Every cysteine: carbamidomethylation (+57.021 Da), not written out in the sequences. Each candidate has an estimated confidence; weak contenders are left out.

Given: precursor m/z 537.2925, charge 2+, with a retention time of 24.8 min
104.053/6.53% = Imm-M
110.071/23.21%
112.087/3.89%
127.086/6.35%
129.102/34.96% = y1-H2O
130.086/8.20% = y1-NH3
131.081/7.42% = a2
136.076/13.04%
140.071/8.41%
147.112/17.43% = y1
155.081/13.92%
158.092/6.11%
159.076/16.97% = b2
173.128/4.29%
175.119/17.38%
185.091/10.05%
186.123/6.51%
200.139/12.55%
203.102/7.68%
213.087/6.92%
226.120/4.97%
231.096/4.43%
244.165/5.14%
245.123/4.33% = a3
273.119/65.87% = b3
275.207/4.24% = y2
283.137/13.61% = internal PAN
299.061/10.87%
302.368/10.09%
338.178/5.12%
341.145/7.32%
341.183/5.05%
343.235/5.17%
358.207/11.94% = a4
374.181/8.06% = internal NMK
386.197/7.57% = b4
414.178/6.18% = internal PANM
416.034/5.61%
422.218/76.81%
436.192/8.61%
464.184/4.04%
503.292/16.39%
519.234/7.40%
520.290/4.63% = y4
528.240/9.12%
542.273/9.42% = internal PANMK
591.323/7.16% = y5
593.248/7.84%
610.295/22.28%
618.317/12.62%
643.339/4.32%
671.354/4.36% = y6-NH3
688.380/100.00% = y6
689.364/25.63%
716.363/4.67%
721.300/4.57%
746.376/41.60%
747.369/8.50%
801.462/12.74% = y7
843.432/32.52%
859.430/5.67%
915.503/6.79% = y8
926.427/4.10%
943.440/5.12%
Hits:
1. TGNLPANMKK [99%]
Precursor error: +0.5 ppm; Backbone bonds with an ion: 7 of 9; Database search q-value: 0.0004; Precursor neutral mass: 1072.570 Da; Residues whose order the peaks leave open: T1-G2, N7-M8

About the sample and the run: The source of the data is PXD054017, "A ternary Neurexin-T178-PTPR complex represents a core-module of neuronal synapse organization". Species in the dataset: Mus musculus and Rattus norvegicus. Conditions of this sample: material: brain membrane fraction; treatment: none (input membranes); method: Q Exactive HF-X, HCD top25. Proteins were cut into peptides with trypsin. Fragmentation was carried out by HCD.